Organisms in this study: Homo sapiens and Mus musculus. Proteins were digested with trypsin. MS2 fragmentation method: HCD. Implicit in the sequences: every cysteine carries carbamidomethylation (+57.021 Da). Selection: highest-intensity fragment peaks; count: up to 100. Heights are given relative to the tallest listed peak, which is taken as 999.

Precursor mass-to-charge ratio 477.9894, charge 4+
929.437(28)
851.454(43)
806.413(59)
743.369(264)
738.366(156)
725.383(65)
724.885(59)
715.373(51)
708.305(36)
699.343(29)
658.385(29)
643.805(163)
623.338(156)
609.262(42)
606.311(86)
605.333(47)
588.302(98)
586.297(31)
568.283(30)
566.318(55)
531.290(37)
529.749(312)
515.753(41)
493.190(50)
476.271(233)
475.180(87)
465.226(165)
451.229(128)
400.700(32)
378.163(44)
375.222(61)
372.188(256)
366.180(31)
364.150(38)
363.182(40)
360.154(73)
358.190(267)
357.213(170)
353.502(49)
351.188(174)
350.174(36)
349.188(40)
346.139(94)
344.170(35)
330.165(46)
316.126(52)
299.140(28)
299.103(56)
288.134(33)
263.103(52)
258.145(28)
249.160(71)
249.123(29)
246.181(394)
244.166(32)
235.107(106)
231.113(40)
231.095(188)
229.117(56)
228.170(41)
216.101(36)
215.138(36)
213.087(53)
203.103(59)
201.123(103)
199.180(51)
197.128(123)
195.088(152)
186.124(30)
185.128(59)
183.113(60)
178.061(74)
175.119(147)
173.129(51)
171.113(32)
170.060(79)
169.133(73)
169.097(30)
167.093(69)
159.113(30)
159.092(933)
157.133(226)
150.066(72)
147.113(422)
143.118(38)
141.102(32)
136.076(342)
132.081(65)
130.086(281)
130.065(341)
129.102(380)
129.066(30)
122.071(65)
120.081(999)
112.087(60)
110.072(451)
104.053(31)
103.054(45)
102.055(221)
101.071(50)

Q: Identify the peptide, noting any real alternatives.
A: GHRPGTHWEIDFTEVK (99%)

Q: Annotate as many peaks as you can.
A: 147.113 [y1]; 246.181 [y2]; 375.222 [y3]; 476.271 [y4]; 623.338 [y5]; 738.366 [y6]; 851.454 [y7]; 195.088 [b2]; 351.188 [b3]; 606.311 [b6]; 743.369 [b7]; 372.188 [b7 2+]; 465.226 [b8 2+]; 529.749 [b9 2+]; 353.502 [b9 3+]; 643.805 [b11 2+]; 129.102 [y1-H2O]; 130.086 [y1-NH3]; 228.170 [y2-H2O]; 357.213 [y3-H2O]; 605.333 [y5-H2O]; 588.302 [b6-H2O]; 363.182 [b7-H2O 2+]; 167.093 [a2]; 715.373 [a7]; 201.123 [ID-CO internal]; 203.103 [TE-CO internal]; 213.087 [TE-H2O internal]; 229.117 [ID internal]; 231.095 [TE internal]; 231.113 [FT-H2O internal]; 235.107 [DF-CO internal]; 249.123 [FT internal]; 263.103 [DF internal]; 330.165 [TEV internal]; 346.139 [DFT-H2O internal]; 360.154 [FTE-H2O internal]; 364.150 [DFT internal]; 378.163 [FTE internal]; 493.190 [DFTE internal]; 708.305 [PGTHWE internal]; 102.055 [Imm-E]; 110.072 [Imm-H]; 112.087 [Imm-R-NH3]; 120.081 [Imm-F]; 159.092 [Imm-W]

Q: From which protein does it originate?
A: Gag-Pol polyprotein (gag-pro-pol, G4V4Z1, Mus musculus), residues 1443 to 1458; number of other genes with the same peptide: 5.

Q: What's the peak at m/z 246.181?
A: m/z 246.181 is identified as y2, representing the last 2 residues (VK), charge 1+.

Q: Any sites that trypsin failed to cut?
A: Missed sites: 0.